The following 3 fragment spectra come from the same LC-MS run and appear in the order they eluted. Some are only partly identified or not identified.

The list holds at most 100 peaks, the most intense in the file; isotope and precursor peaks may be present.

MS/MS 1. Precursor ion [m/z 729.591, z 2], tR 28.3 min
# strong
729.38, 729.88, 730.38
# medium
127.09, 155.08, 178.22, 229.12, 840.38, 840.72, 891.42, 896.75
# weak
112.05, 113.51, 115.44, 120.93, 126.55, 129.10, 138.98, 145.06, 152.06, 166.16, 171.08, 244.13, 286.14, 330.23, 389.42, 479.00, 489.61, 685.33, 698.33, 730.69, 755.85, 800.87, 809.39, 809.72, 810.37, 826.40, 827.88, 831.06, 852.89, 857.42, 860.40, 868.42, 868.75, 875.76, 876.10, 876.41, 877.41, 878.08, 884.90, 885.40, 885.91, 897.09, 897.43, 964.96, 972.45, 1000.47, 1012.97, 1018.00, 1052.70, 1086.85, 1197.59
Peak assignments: none
Putative peptide: unknown
Measured neutral mass: 1457.167 Da

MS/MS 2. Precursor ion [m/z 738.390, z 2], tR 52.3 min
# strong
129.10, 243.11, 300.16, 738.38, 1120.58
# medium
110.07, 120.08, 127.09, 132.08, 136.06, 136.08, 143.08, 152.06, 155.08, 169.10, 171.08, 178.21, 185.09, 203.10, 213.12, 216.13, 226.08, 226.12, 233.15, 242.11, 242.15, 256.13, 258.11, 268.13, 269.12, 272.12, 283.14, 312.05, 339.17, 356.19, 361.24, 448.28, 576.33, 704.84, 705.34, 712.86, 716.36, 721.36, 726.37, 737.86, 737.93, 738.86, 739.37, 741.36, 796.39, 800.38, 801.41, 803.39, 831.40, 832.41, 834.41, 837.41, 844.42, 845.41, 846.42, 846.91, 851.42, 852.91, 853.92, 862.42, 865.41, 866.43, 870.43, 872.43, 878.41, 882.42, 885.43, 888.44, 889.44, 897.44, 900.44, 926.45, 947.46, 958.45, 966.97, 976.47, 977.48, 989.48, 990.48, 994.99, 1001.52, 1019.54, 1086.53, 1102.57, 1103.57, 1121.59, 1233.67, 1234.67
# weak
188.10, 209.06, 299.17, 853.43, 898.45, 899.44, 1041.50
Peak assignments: 233.15: y2 +TI, 361.24: y3 +K, 448.28: y4 +S, 576.33: y5 +Q, 1019.54: y9, 1120.58: y10 +T, 1233.67: y11 +L, 243.11: b2 +NQ, 356.19: b3 +L, 900.44: b8, 1001.52: y9-H2O, 1102.57: y10-H2O, 226.08: b2-NH3, 339.17: b3-NH3, 738.38: precursor++, 1103.57: y10-H2O M+1, 1121.59: y10 M+1, 1234.67: y11 M+1
Putative peptide: NQLTSENLQSKTI (prob. 0.99)
Measured neutral mass: 1474.765 Da

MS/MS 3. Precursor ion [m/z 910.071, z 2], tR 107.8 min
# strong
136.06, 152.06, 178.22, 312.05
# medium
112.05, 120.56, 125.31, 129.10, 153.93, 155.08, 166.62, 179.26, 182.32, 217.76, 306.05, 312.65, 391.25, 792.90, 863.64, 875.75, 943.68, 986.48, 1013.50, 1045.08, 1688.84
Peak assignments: none
Putative peptide: unassigned
Measured neutral mass: 1818.127 Da

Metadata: Taxon: Homo sapiens. Sample details: extract: HLA-I bound peptides (immunoprecipitation). Measurement was carried out with no protease digestion. Setup: Orbitrap Fusion Lumos, HCD.